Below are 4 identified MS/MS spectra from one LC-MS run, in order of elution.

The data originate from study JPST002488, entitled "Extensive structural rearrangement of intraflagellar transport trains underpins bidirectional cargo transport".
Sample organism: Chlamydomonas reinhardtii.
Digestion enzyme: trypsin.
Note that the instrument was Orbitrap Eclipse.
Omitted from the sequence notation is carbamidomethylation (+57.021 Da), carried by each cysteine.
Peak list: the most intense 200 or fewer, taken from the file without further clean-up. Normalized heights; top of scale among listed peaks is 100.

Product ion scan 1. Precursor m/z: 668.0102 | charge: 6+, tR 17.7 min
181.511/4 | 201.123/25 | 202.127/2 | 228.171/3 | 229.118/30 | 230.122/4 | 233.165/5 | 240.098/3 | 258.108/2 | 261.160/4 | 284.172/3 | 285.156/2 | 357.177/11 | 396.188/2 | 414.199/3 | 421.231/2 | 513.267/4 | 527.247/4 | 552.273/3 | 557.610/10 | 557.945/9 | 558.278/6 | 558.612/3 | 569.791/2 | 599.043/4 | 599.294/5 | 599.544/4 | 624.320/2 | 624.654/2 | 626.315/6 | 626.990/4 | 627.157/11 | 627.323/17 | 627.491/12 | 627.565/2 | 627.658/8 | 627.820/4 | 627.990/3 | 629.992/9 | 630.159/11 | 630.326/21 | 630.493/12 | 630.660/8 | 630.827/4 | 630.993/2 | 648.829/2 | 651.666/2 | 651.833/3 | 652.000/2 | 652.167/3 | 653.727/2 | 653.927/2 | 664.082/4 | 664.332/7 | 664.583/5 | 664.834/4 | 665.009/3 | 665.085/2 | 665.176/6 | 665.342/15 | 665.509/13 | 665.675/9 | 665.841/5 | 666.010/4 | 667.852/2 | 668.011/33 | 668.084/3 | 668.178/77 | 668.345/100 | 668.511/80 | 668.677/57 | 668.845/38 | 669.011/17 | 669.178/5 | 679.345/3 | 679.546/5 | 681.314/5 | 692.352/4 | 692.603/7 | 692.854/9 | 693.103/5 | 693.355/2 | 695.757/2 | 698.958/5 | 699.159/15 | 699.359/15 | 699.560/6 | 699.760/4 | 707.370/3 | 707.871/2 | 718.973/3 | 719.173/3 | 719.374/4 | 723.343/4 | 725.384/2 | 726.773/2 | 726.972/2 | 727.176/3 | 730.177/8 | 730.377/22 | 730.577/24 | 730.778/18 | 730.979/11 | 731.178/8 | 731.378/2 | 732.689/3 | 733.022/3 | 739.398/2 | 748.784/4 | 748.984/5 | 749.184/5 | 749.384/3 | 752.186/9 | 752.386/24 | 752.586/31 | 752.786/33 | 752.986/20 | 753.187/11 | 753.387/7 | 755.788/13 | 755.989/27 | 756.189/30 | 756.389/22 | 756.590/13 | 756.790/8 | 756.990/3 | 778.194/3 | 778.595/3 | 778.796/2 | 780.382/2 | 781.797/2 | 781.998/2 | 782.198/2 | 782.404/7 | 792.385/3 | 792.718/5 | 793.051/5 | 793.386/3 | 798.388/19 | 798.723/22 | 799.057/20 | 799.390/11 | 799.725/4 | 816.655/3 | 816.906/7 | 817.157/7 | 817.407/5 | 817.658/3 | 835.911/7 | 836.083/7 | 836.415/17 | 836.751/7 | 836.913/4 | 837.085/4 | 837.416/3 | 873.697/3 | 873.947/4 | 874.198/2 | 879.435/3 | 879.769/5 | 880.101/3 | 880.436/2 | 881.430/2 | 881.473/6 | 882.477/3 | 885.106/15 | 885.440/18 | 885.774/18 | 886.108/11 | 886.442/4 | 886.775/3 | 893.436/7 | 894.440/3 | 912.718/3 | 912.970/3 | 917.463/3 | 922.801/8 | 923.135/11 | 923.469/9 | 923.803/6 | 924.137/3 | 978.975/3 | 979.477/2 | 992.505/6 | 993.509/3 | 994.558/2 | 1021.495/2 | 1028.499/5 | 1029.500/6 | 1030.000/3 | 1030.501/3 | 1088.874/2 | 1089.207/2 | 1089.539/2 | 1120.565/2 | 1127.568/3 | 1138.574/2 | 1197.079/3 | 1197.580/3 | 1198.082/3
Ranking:
1. VEQGVVKPGDEVIFLPTHTTANPCTGKVFTVEMHHK (good)
Elemental formula: C178H280N48O53S2; Backbone bonds with an ion: 21 of 35
Fragment annotation: 201.123 [a2]; 202.127 [a2 M+1]; 229.118 [b2]; 230.122 [b2 M+1]; 284.172 [y2]; 285.156 [internal-QGV]; 357.177 [b3]; 396.188 [b4-H2O]; 414.199 [b4]; 421.231 [y3]; 513.267 [b5]; 552.273 [y4]; 557.610 [y14+++]; 557.945 [y14+++ M+1]; 558.278 [y14+++ M+2]; 558.612 [y14+++ M+3]; 569.791 [b11++]; 629.992 [y34^6]; 630.159 [y34^6 M+1]; 630.326 [y34^6 M+2]; 630.493 [y34^6 M+3]; 665.009 [parent-H2O^6]; 665.176 [parent-NH3^6]; 665.342 [parent-NH3^6 M+1]; 665.509 [parent-NH3^6 M+2]; 665.675 [parent-NH3^6 M+3]; 668.011 [parent^6]; 668.178 [parent^6 M+1]; 668.345 [parent^6 M+2]; 668.511 [parent^6 M+3]; 681.314 [y5]; 707.370 [y12++]; 707.871 [y12++ M+1]; 780.382 [y6]; 798.388 [y21+++]; 798.723 [y21+++ M+1]; 799.057 [y21+++ M+2]; 799.390 [y21+++ M+3]; 835.911 [y14++]; 836.083 [y22+++]; 836.415 [y22+++ M+1]; 836.751 [y22+++ M+2]; 837.085 [y22+++ M+3]; 881.430 [y7]; 885.106 [y23+++]; 885.440 [y23+++ M+1]; 885.774 [y23+++ M+2]; 886.108 [y23+++ M+3]; 922.801 [y24+++]; 923.135 [y24+++ M+1]; 923.469 [y24+++ M+2]; 923.803 [y24+++ M+3]; 978.975 [y17++]; 979.477 [y17++ M+1]; 1028.499 [y8]; 1029.500 [y18++]; 1030.000 [y18++ M+1]; 1030.501 [y18++ M+2]; 1120.565 [b11-H2O]; 1127.568 [y9]; 1138.574 [b11]; 1197.079 [y21++]; 1197.580 [y21++ M+1]; 1198.082 [y21++ M+2]

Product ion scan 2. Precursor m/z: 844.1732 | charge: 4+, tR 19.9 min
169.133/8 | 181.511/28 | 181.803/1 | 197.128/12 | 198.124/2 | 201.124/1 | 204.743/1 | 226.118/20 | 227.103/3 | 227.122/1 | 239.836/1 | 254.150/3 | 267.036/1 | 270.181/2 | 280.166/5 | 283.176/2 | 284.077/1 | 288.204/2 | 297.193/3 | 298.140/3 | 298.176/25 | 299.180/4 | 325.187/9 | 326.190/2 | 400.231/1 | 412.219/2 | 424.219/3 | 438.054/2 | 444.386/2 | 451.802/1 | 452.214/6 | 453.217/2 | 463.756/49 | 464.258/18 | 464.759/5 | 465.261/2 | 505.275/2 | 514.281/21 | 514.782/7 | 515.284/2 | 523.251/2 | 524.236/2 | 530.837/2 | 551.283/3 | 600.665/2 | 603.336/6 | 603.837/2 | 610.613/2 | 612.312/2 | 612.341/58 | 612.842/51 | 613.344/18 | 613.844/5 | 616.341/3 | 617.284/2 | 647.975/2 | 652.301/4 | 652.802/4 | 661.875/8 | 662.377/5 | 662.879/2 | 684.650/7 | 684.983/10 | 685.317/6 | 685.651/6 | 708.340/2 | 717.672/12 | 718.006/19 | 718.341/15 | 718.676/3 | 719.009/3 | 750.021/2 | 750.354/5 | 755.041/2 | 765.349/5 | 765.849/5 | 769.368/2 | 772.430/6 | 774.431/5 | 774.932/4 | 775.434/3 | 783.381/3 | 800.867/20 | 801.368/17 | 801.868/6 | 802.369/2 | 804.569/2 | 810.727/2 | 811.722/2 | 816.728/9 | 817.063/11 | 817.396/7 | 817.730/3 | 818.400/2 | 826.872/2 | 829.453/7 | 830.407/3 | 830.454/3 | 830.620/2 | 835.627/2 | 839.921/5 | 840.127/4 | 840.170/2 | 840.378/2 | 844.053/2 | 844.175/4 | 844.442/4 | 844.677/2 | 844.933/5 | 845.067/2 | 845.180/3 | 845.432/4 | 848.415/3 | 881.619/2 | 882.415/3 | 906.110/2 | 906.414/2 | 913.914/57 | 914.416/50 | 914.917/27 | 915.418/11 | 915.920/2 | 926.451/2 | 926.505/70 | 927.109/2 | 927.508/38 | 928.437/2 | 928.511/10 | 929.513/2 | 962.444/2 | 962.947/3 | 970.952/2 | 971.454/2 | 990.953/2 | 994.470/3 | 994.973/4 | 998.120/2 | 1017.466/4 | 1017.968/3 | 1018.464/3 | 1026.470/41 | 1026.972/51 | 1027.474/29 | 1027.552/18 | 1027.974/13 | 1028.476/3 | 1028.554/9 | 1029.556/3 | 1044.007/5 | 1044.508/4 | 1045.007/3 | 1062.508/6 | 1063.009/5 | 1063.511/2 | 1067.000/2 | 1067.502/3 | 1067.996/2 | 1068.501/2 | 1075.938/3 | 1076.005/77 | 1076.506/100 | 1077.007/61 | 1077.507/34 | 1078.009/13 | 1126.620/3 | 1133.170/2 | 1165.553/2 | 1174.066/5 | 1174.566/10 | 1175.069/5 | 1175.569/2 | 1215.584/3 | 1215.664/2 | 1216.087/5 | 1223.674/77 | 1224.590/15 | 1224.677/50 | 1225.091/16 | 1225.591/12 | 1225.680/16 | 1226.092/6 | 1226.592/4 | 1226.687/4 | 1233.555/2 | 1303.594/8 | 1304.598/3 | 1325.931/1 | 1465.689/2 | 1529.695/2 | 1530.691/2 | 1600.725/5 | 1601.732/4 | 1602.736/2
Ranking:
1. RKDGIM[Oxidation]EQEEAPEAPEPQVPVTPGGVEQALR (good)
Elemental formula: C143H233N41O51S; Backbone bonds with an ion: 15 of 30
Fragment annotation: 169.133 [internal-VP-CO]; 197.128 [internal-VP]; 198.124 [internal-PQ-CO]; 201.124 [internal-VT]; 226.118 [internal-PQ]; 227.103 [internal-PE]; 227.122 [internal-PQ M+1]; 280.166 [internal-PVT-H2O]; 288.204 [y2]; 298.140 [internal-EAP]; 298.176 [internal-PVT]; 299.180 [internal-PVT M+1]; 325.187 [internal-PQV]; 326.190 [internal-PQV M+1]; 400.231 [b3]; 452.214 [internal-PEPQ]; 453.217 [internal-PEPQ M+1]; 463.756 [y9++]; 464.258 [y9++ M+1]; 464.759 [y9++ M+2]; 465.261 [y9++ M+3]; 505.275 [y10-H2O++]; 514.281 [y10++]; 514.782 [y10++ M+1]; 515.284 [y10++ M+2]; 524.236 [internal-PEAPE]; 551.283 [internal-PEPQV]; 603.336 [y12-H2O++]; 603.837 [y12-H2O++ M+1]; 612.341 [y12++]; 612.842 [y12++ M+1]; 613.344 [y12++ M+2]; 613.844 [y12++ M+3]; 616.341 [y5]; 652.301 [b11++]; 652.802 [b11++ M+1]; 661.875 [y13++]; 662.377 [y13++ M+1]; 662.879 [y13++ M+2]; 684.650 [b18+++]; 684.983 [b18+++ M+1]; 685.317 [b18+++ M+2]; 685.651 [b18+++ M+3]; 717.672 [b19+++]; 718.006 [b19+++ M+1]; 718.341 [b19+++ M+2]; 718.676 [b19+++ M+3]; 750.021 [b20+++]; 750.354 [b20+++ M+1]; 765.349 [b13++]; 765.849 [b13++ M+1]; 772.430 [y7]; 774.431 [y15++]; 774.932 [y15++ M+1]; 775.434 [y15++ M+2]; 800.867 [b14++]; 801.368 [b14++ M+1]; 801.868 [b14++ M+2]; 802.369 [b14++ M+3]; 816.728 [b22+++]; 817.063 [b22+++ M+1]; 817.396 [b22+++ M+2]; 817.730 [b22+++ M+3]; 829.453 [y8]; 830.454 [y8 M+1]; 839.921 [parent-NH3++++]; 840.170 [parent-NH3++++ M+1]; 844.175 [parent++++]; 913.914 [b16++]; 914.416 [b16++ M+1]; 914.917 [b16++ M+2]; 915.418 [b16++ M+3]; 926.505 [y9]; 927.508 [y9 M+1]; 928.511 [y9 M+2]; 929.513 [y9 M+3]; 962.444 [b17++]; 962.947 [b17++ M+1]; 1017.466 [b18-H2O++]; 1017.968 [b18-H2O++ M+1]; 1018.464 [b18-H2O++ M+2]; 1026.470 [b18++]; 1026.972 [b18++ M+1]; 1027.474 [b18++ M+2]; 1027.552 [y10]; 1027.974 [b18++ M+3]; 1028.554 [y10 M+1]; 1029.556 [y10 M+2]; 1067.000 [b19-H2O++]; 1067.502 [b19-H2O++ M+1]; 1067.996 [b19-H2O++ M+2]; 1068.501 [b19-H2O++ M+3]; 1076.005 [b19++]; 1076.506 [b19++ M+1]; 1077.007 [b19++ M+2]; 1077.507 [b19++ M+3]; 1126.620 [y11]; 1165.553 [b21-NH3++]; 1174.066 [b21++]; 1174.566 [b21++ M+1]; 1175.069 [b21++ M+2]; 1175.569 [b21++ M+3]; 1215.584 [b22-H2O++]; 1216.087 [b22-H2O++ M+1]; 1223.674 [y12]; 1224.590 [b22++]; 1224.677 [y12 M+1]; 1225.091 [b22++ M+1]; 1225.591 [b22++ M+2]; 1225.680 [y12 M+2]; 1226.092 [b22++ M+3]; 1226.687 [y12 M+3]; 1303.594 [b11]; 1304.598 [b11 M+1]; 1465.689 [b13-CH4SO]; 1529.695 [b13]; 1530.691 [b13 M+1]; 1600.725 [b14]; 1601.732 [b14 M+1]; 1602.736 [b14 M+2]

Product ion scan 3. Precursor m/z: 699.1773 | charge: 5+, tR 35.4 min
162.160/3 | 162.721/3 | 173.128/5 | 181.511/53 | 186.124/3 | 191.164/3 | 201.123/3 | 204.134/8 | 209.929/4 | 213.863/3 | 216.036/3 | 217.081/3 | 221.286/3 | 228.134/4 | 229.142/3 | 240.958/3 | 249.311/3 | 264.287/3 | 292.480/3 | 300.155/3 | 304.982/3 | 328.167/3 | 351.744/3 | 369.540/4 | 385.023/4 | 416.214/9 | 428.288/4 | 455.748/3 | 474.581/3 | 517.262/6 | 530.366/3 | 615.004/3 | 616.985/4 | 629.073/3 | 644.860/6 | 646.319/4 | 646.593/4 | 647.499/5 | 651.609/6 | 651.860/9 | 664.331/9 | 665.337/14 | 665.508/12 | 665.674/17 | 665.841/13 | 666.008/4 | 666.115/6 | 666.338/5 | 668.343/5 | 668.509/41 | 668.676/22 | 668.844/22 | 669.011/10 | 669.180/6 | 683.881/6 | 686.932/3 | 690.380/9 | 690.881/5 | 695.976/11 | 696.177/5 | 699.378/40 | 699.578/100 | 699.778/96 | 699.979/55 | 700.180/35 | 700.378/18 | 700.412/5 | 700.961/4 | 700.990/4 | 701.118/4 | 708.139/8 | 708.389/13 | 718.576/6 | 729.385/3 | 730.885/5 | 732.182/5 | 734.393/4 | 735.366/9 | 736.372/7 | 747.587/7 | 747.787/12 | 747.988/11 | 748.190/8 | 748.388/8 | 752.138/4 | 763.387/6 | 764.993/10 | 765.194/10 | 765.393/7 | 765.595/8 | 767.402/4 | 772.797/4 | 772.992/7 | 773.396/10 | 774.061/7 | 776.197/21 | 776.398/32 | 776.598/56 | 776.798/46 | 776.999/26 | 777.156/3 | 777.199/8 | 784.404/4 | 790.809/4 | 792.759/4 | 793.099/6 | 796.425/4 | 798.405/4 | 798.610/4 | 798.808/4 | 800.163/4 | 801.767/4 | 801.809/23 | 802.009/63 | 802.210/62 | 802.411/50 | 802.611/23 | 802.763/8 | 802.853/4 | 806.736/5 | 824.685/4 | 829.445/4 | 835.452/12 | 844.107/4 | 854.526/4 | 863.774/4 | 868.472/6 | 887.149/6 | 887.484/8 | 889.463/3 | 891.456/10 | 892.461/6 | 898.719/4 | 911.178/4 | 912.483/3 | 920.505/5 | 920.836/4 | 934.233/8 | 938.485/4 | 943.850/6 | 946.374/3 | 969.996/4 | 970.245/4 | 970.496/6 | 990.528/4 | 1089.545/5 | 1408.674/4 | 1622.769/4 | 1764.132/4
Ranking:
1. TVKVWELGTGELKDTLIGHTSHVVGVAFTPDGK (good)
Elemental formula: C158H251N41O48; Backbone bonds with an ion: 12 of 32
Fragment annotation: 173.128 [a2]; 186.124 [y2-H2O]; 201.123 [b2]; 204.134 [y2]; 416.214 [y4]; 428.288 [b4]; 517.262 [y5]; 646.319 [y6-H2O]; 664.331 [y6]; 735.366 [y7]; 736.372 [y7 M+1]; 767.402 [y15-H2O++]; 776.398 [y15++]; 801.767 [b22+++]; 829.445 [b15++]; 891.456 [y9]; 892.461 [y9 M+1]; 990.528 [y10]

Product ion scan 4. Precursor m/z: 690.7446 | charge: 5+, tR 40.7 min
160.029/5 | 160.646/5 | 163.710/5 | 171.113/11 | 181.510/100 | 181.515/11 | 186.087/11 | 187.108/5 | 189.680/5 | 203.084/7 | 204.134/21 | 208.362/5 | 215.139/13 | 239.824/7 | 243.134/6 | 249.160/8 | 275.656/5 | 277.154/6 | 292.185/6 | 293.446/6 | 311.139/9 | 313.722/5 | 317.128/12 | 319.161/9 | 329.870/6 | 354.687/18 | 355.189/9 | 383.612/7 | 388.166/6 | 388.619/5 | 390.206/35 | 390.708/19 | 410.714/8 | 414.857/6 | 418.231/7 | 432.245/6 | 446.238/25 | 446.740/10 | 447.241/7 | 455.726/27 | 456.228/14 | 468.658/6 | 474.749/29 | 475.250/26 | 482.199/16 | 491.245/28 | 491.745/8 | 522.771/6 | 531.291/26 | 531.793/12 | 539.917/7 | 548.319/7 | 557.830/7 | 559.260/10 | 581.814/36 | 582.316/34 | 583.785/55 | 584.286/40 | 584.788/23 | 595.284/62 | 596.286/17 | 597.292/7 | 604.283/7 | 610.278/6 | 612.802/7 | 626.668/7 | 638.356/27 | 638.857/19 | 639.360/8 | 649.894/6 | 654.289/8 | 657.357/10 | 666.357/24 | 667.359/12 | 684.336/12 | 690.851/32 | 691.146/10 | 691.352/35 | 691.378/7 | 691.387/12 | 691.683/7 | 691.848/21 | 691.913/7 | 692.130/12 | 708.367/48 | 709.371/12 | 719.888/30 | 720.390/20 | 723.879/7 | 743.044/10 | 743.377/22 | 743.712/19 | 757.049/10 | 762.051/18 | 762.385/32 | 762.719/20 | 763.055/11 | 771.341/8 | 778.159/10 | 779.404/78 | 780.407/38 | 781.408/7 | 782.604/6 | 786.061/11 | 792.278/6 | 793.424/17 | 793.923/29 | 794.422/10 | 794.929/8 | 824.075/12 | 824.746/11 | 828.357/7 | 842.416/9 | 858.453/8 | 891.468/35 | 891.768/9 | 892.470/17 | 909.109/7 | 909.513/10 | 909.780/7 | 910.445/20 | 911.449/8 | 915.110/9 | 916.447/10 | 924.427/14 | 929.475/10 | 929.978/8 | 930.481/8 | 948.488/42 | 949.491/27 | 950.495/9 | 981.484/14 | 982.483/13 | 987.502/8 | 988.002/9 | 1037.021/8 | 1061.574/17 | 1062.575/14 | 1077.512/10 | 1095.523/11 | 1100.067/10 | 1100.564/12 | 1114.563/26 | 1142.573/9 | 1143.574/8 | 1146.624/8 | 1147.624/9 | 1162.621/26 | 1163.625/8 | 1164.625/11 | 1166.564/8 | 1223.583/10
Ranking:
1. HDTAGLLAMANAGPGTNGSQFYITLGPQPHLDGK (firm)
Elemental formula: C151H233N43O48S; Backbone bonds with an ion: 22 of 33
Fragment annotation: 171.113 [internal-GL]; 186.087 [internal-AN]; 187.108 [y2-NH3]; 203.084 [internal-AM]; 204.134 [y2]; 215.139 [internal-IT]; 249.160 [internal-YI-CO]; 277.154 [internal-YI]; 311.139 [internal-FY]; 317.128 [internal-MAN]; 319.161 [y3]; 354.687 [b7++]; 355.189 [b7++ M+1]; 388.166 [internal-AMAN]; 390.206 [b8++]; 390.708 [b8++ M+1]; 432.245 [y4]; 446.238 [y8++]; 446.740 [y8++ M+1]; 447.241 [y8++ M+2]; 455.726 [b9++]; 456.228 [b9++ M+1]; 474.749 [y9++]; 475.250 [y9++ M+1]; 482.199 [b5]; 491.245 [b10++]; 491.745 [b10++ M+1]; 531.291 [y10++]; 531.793 [y10++ M+1]; 581.814 [y11++]; 582.316 [y11++ M+1]; 583.785 [b12++]; 584.286 [b12++ M+1]; 584.788 [b12++ M+2]; 595.284 [b6]; 596.286 [b6 M+1]; 597.292 [b6 M+2]; 638.356 [y12++]; 638.857 [y12++ M+1]; 639.360 [y12++ M+2]; 666.357 [y6]; 667.359 [y6 M+1]; 708.367 [b7]; 709.371 [b7 M+1]; 719.888 [y13++]; 720.390 [y13++ M+1]; 743.044 [y21+++]; 743.377 [y21+++ M+1]; 743.712 [y21+++ M+2]; 762.051 [y22+++]; 762.385 [y22+++ M+1]; 762.719 [y22+++ M+2]; 763.055 [y22+++ M+3]; 779.404 [b8]; 780.407 [b8 M+1]; 781.408 [b8 M+2]; 793.424 [y14++]; 793.923 [y14++ M+1]; 794.422 [y14++ M+2]; 794.929 [y14++ M+3]; 891.468 [y8]; 892.470 [y8 M+1]; 910.445 [b9]; 911.449 [b9 M+1]; 924.427 [b20-NH3++]; 929.475 [y17++]; 929.978 [y17++ M+1]; 930.481 [y17++ M+2]; 948.488 [y9]; 949.491 [y9 M+1]; 950.495 [y9 M+2]; 981.484 [b10]; 982.483 [b10 M+1]; 1037.021 [y19++]; 1061.574 [y10]; 1062.575 [y10 M+1]; 1077.512 [b11-H2O]; 1095.523 [b11]; 1142.573 [y22++]; 1162.621 [y11]; 1163.625 [y11 M+1]; 1164.625 [y11 M+2]; 1166.564 [b12]; 1223.583 [b13]